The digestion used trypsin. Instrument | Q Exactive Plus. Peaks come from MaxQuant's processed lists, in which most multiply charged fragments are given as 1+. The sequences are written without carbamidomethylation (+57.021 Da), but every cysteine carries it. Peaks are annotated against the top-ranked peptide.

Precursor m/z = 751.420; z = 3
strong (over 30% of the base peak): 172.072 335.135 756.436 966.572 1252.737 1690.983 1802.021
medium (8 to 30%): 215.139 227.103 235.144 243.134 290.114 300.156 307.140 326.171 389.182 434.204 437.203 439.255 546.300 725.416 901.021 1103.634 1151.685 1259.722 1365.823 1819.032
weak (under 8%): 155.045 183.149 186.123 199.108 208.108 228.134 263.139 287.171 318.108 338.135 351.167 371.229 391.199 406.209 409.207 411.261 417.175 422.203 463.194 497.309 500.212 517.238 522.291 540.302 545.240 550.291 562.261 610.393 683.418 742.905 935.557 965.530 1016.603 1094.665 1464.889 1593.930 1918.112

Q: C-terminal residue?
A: R, that is, arginine.

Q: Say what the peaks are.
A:
546.30	y6
756.44	y8
966.57	y10
1094.67	y11
1151.69	y12
1252.74	y13
1365.82	y14
683.42	y14++
1464.89	y15
1593.93	y16
1690.98	y17
1819.03	y18
1918.11	y19
172.07	b2
335.14	b3
434.20	b4
562.26	b5
1802.02	y18-NH3
901.02	y18-H2O++
155.05	b2-NH3
318.11	b3-NH3
417.18	b4-NH3
545.24	b5-NH3
307.14	a3
406.21	a4
186.12	internal-GK
199.11	internal-PE-CO
215.14	internal-IT
227.10	internal-PE
228.13	internal-VQ
235.14	internal-YV-CO
263.14	internal-YV
287.17	internal-TGK
326.17	internal-PEV
371.23	internal-VITG
391.20	internal-YVQ
439.26	internal-PEVI
540.30	internal-PEVIT

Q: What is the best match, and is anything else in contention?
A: GNYVQPEVITGKPIPIGGSLGR (confidence 99%)